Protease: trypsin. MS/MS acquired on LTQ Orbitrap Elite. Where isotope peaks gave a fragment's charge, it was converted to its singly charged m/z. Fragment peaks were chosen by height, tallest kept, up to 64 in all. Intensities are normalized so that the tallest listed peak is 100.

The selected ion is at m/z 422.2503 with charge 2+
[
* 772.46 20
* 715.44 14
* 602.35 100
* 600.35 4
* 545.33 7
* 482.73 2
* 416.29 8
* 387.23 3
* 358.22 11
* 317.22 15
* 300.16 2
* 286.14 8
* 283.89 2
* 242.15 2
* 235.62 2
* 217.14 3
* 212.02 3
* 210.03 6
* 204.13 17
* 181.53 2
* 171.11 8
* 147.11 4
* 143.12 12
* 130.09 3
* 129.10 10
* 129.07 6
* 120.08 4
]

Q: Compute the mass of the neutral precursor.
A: 842.486 Da, found by subtracting 1.00728 from the m/z and multiplying the difference by 2.

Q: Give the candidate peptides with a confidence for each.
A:
#1 AGIGEVLGK 99%

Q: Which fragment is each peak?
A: b2 129.07 | y1-18 129.10 | y1-17 130.09 | int(GI-28) 143.12 | y1 147.11 | int(GI) 171.11 | y2 204.13 | b3 242.15 | int(GEV) 286.14 | int(IGE) 300.16 | y3 317.22 | y7^2 358.22 | y4 416.29 | y5 545.33 | y6 602.35 | y7 715.44 | y8 772.46

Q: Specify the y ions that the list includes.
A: y1, y2, y3, y4, y5, y6, y7 and y8.

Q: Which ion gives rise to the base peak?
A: m/z 602.35, ion y6, the last 6 residues (GEVLGK), charge 1+.